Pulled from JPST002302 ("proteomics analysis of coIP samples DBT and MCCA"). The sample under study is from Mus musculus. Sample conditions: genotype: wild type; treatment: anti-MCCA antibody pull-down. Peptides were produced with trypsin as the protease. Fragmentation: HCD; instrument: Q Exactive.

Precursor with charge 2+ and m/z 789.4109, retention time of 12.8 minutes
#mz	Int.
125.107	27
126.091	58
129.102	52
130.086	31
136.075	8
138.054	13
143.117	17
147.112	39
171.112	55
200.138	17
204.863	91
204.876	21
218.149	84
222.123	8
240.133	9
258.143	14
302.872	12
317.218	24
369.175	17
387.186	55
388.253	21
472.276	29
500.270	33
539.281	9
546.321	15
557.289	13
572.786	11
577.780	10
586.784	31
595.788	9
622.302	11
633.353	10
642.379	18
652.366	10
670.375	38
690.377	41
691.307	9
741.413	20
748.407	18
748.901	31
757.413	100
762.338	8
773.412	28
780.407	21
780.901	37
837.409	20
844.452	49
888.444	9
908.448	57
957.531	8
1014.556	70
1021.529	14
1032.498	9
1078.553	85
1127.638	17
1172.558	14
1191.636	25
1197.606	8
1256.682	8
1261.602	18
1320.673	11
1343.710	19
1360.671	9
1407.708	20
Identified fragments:
precursor-64^2	757.41
y12	1078.55
y2	218.15
y12-64	1014.56
y10	908.45
b3	387.19
b1	171.11
y1-18	129.10
y10-64	844.45
y8	690.38
y1	147.11
b6	670.38
precursor-17^2	780.90
b4	500.27
y1-17	130.09
b12-18^2	586.78
y5-17	472.28
y9-64	773.41
y13	1191.64
y3	317.22
y4	388.25
precursor-18^2	780.41
b7	741.41
y15	1407.71
y9	837.41
y15-64	1343.71
b13	1261.60
a6	642.38
b3-18	369.18
y13-64	1127.64
a1	143.12
y2-18	200.14
y6	546.32
y11	1021.53
b12-18	1172.56
b2	258.14
b5	557.29
y14	1320.67
b13-18^2	622.30
y7	633.35
b6-18	652.37
b14	1360.67
b5-18	539.28
b2-18	240.13
b10	1032.50
b8	888.44
b12^2	595.79
y11-64	957.53
y14-64	1256.68
b13-64	1197.61
Proposed sequence: [+42.0106]-KSEIGIAM[+15.9949]GSGTAVAK (99%)
Calculated monoisotopic mass: 1576.8131 Da
Bonds covered: 14 of 15
Protein match: Sarcoplasmic/endoplasmic reticulum calcium ATPase 2 (Atp2a2, O55143)
Organism: Mus musculus
Observed mass: 1576.807 Da
Residues the ladder does not order: G11-T12